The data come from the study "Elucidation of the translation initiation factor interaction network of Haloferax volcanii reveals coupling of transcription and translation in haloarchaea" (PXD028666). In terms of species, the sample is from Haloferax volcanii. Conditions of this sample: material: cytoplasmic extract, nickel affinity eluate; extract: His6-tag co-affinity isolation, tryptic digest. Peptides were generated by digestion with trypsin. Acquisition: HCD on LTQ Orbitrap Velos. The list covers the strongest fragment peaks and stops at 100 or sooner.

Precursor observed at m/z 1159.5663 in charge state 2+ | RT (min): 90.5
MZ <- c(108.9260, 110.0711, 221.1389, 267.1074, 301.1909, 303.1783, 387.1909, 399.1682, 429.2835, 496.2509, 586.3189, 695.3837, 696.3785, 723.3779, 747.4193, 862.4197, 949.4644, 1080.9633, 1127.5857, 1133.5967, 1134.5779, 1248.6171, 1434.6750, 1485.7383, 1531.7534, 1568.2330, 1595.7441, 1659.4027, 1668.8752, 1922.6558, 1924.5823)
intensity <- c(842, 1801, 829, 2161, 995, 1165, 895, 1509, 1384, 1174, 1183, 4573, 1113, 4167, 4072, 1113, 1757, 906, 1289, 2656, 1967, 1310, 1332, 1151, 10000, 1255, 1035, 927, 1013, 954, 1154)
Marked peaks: 1531.7534: y13-CH4SO | 695.3837: a7 | 723.3779: b7 | 747.4193: y6-CH4SO | 1133.5967: y10-CH4SO | 110.0711: Imm-H | 1248.6171: y11-CH4SO | 586.3189: b6 | 303.1783: y2 | 1595.7441: y13 | 301.1909: b3
Possible identities: {"KATGVEHPWDAISDLM[Oxidation]FTQR": "tentative, 60%", "something else": "tentative, 40%"}
Precursor neutral mass: 2317.118 Da